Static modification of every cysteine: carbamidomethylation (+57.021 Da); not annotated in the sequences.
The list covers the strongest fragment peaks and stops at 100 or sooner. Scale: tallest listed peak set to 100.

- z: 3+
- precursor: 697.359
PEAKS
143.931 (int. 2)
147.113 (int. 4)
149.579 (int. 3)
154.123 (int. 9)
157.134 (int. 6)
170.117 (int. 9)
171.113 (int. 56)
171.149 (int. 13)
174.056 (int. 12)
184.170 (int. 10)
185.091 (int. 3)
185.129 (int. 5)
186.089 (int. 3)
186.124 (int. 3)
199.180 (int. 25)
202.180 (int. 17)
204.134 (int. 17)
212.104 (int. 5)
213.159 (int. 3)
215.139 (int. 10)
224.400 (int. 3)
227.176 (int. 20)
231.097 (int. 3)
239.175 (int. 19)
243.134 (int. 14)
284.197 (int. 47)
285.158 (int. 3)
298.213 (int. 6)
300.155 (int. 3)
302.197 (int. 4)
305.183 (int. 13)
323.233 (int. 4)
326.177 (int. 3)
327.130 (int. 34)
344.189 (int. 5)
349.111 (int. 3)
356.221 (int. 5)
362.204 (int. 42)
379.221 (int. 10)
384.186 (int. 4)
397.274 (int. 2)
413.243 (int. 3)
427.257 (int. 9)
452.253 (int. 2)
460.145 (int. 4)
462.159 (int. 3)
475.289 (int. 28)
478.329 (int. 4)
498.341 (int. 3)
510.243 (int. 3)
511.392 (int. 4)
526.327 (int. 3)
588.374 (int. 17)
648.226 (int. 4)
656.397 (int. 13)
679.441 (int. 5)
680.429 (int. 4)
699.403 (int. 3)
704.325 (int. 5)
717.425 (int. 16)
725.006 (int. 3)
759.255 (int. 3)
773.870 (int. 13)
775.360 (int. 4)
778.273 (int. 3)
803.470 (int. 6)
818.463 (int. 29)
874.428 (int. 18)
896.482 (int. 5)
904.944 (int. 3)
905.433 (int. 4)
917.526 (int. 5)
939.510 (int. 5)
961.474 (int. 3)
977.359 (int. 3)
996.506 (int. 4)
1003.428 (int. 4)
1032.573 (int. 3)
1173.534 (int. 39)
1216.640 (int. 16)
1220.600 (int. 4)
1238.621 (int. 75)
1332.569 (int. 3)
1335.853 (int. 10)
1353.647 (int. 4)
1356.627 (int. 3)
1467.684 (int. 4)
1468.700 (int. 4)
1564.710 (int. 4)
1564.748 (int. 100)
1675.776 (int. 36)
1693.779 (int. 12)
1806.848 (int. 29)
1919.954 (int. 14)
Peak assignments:
ion	m/z
y1 +K	147.113
y2 +G	204.134
y3 +T	305.183
y4 +G	362.204
y5 +I	475.289
y6 +I	588.374
y7 +E	717.425
y8 +T	818.463
y9 +V	917.526
y10 +D	1032.573
y12 +PS	1216.640
y13 +D[Cation:Na]	1353.647
y14 +N	1467.684
y15 +P	1564.748
y16 +E	1693.779
y17 +L	1806.848
y18 +L	1919.954
b2 +VA	171.113
b3 +L	284.197
b4 +L	397.274
b5 +E	526.327
b8 +PND[Cation:Na]	874.428
b11 +PSD	1173.534
y2-H2O	186.124
y4-H2O	344.189
y7-H2O	699.403
y15-H2O²⁺	773.870
y16-H2O	1675.776
b13-NH3	1356.627
int AL-CO	157.134
int PS	185.091
int AL	185.129
int LL-CO	199.180
int PN	212.104
int LE-CO	215.139
int LL	227.176
int TE	231.097
int LE	243.134
int ALL	298.213
int PND[Cation:Na]	349.111
int EIIG	413.243
int ALLE	427.257
int PND[Cation:Na]PSD	648.226
y14 13C	1468.700
ID: VALLEPNDPSDVTEIIGTGK, carrying a sodium ion in place of a proton (+21.982 Da) at an undetermined site (fairly high)

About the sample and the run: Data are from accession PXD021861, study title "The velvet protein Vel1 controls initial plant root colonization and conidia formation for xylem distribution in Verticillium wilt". The sample was taken from Verticillium dahliae JR2. Sample conditions: strain: JR2; material: mycelium; medium: potato dextrose medium; time: 72 h growth; extract: GFP-Trap affinity pull-down. The proteins were cleaved with trypsin. The experiment used Q Exactive HF as its mass spectrometer. Fragments with a clear isotope pattern were recalculated as singly charged ions.